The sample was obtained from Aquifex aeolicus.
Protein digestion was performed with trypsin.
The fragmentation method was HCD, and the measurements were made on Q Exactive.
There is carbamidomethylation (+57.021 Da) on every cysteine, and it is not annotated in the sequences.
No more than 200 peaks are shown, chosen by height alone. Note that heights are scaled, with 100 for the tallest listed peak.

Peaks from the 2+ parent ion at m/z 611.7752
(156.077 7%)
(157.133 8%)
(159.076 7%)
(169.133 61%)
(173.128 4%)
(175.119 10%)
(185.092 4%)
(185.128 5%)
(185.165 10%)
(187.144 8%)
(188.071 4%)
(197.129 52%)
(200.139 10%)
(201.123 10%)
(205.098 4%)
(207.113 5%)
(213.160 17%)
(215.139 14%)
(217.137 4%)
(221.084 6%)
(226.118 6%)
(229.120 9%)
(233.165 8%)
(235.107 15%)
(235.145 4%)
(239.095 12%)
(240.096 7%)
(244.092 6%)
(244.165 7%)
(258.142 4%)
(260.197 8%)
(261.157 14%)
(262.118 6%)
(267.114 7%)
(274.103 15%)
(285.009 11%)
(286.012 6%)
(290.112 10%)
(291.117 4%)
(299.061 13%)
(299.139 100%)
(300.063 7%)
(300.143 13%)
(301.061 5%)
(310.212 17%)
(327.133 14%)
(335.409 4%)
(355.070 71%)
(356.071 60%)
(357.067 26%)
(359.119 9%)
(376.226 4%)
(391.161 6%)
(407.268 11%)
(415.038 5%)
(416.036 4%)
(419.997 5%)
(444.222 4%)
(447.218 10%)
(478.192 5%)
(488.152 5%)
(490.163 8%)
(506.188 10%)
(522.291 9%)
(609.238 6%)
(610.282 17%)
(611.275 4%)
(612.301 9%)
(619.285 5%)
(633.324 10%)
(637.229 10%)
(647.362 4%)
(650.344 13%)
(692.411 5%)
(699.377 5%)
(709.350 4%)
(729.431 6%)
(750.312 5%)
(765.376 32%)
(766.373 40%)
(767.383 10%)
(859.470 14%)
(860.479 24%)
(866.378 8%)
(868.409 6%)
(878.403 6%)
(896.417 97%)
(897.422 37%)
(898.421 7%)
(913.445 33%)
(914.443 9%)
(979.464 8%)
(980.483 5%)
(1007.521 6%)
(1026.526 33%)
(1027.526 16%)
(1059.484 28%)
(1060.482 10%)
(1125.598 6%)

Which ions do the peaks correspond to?
mz,ion
260.20,y2
407.27,y3
522.29,y4
650.34,y5
765.38,y6
896.42,y7
1059.48,y8
327.13,b2
633.32,y5-NH3
878.40,y7-H2O
299.14,a2
359.12,internal DQD
391.16,internal QDF
490.16,internal MDQD
506.19,internal DQDF
300.14,a2 iso1
897.42,y7 iso1
898.42,y7 iso2
1060.48,y8 iso1

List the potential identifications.
YYMDQDFIK (99%)